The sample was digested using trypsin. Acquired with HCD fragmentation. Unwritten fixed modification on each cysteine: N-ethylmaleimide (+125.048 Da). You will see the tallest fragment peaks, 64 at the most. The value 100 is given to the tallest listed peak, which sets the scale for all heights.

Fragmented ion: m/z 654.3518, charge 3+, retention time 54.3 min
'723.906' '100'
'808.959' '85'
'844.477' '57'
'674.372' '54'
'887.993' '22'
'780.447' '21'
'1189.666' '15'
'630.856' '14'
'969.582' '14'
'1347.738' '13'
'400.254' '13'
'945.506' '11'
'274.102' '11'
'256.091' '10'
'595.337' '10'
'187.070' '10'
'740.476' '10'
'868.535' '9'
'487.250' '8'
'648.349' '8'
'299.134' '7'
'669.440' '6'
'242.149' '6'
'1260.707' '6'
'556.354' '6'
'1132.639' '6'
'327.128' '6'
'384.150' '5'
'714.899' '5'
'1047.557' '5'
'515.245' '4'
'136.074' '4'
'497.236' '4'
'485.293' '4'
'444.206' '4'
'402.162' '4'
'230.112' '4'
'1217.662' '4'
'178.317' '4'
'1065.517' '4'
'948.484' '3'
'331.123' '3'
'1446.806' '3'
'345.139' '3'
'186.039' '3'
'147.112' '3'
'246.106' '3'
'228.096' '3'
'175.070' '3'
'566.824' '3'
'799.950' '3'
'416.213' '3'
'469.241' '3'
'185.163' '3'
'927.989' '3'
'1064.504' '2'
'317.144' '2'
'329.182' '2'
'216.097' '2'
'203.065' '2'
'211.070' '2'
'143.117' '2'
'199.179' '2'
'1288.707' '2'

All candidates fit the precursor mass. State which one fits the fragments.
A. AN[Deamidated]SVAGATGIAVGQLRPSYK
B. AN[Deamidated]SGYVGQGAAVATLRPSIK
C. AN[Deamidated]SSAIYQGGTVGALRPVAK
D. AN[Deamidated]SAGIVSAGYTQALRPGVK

D - AN[Deamidated]SAGIVSAGYTQALRPGVK. Ion matches (b and y): 7 for A, 7 for B, 6 for C and 28 for D.

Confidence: 99%
Interpreted peaks:
m/z 136.074: immonium Y
m/z 147.112: y1
m/z 175.070: int N[Deamidated]S-28
m/z 187.070: b2
m/z 203.065: int N[Deamidated]S
m/z 216.097: int SAG
m/z 230.112: int TQ
m/z 242.149: int AGI
m/z 246.106: a3
m/z 256.091: b3-18
m/z 274.102: b3
m/z 317.144: a4
m/z 327.128: b4-18
m/z 329.182: int SAGI
m/z 331.123: int N[Deamidated]SAG
m/z 345.139: b4
m/z 384.150: b5-18
m/z 400.254: y4
m/z 402.162: b5
m/z 485.293: y9^2+
m/z 487.250: a6
m/z 497.236: b6-18
m/z 515.245: b6
m/z 556.354: y5
m/z 566.824: y10^2+
m/z 595.337: y11^2+
m/z 630.856: y12^2+
m/z 648.349: parent-18^3+
m/z 669.440: y6
m/z 674.372: y13^2+
m/z 714.899: y14-18^2+
m/z 723.906: y14^2+
m/z 740.476: y7
m/z 780.447: y15^2+
m/z 799.950: y16-18^2+
m/z 808.959: y16^2+
m/z 844.477: y17^2+
m/z 868.535: y8
m/z 887.993: y18^2+
m/z 945.506: y19^2+
m/z 969.582: y9
m/z 1132.639: y10
m/z 1189.666: y11
m/z 1260.707: y12
m/z 1347.738: y13
m/z 1446.806: y14